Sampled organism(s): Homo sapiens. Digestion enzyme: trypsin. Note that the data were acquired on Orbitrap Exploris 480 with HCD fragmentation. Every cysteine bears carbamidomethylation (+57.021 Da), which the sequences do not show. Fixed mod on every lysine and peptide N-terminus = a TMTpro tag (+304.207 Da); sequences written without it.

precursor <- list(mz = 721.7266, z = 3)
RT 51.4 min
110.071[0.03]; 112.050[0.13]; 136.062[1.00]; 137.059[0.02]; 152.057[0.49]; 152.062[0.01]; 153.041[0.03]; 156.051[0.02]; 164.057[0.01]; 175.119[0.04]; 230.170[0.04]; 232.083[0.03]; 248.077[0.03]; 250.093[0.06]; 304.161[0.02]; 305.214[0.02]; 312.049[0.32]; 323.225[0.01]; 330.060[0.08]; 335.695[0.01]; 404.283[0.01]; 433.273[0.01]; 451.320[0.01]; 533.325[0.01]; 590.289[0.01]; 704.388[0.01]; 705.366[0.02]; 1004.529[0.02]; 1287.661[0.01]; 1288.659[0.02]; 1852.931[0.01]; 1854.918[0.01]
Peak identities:
175.12: y1
304.16: y2
404.28: b1
533.33: b2
335.70: b3^2+
110.07: immonium H
305.21: tag ion
Peptide call: VEHNQVGEKTEER
Est. probability: 90%
Modified residues: only the fixed ones; Mass error: +0.1 ppm; Matched intensity: 5%; Protein match: Isoform Gamma of Lamina-associated polypeptide 2, isoforms beta/gamma (TMPO, P42167-2); Location: 217-229; Observed mass: 2162.158 Da; Stretches of unproven order: N4-E11